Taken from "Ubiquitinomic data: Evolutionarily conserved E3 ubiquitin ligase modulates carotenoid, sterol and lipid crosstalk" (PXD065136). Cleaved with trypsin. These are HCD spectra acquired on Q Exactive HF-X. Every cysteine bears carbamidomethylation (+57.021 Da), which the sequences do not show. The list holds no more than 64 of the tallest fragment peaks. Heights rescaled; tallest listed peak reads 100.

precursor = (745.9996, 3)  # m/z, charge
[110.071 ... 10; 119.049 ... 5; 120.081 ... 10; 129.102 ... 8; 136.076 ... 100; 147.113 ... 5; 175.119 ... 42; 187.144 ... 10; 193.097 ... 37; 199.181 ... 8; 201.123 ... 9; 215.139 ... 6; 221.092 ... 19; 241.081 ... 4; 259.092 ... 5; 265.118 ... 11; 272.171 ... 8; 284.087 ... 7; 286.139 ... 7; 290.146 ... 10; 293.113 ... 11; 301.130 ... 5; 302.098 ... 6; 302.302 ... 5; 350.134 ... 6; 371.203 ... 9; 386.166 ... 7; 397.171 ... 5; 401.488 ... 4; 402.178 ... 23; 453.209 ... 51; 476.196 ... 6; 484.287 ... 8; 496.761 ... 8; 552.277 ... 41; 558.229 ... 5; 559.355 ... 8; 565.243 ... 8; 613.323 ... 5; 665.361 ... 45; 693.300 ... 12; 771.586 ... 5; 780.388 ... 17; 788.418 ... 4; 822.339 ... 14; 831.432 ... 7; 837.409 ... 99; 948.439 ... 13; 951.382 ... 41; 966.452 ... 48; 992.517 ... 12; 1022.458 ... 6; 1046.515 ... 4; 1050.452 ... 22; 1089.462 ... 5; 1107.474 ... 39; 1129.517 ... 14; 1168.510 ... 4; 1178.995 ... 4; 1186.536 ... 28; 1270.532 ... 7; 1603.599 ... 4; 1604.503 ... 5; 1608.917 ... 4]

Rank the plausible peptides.
TYHYQEEVGYEGDLVYDR
Estimated confidence: near certain

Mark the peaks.
immonium H = 110.071; immonium Y = 136.076; y(1) = 175.119; int(GY-28) = 193.097; int(GY) = 221.092; int(EE-18) = 241.081; int(EE) = 259.092; b(2) = 265.118; int(EGD-18) = 284.087; int(EVG) = 286.139; y(2) = 290.146; int(YE) = 293.113; int(YH) = 301.130; int(EGD) = 302.098; int(GYE) = 350.134; b(3) = 402.178; y(3) = 453.209; b(7)^2+ = 476.196; y(4) = 552.277; int(HYQE) = 558.229; b(4) = 565.243; y(5) = 665.361; b(5) = 693.300; y(6) = 780.388; b(6) = 822.339; y(7) = 837.409; y(8)-18 = 948.439; b(7) = 951.382; y(8) = 966.452; a(8) = 1022.458; b(8) = 1050.452; b(9)-18 = 1089.462; b(9) = 1107.474; y(9) = 1129.517; y(10) = 1186.536; b(10) = 1270.532

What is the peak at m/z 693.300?
m/z 693.300 corresponds to b(5), i.e. the first 5 residues (TYHYQ), charge 1+.

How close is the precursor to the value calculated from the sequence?
That is an error of +0.6 ppm, since the calculated m/z is 745.9992.

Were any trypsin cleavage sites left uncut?
There are none.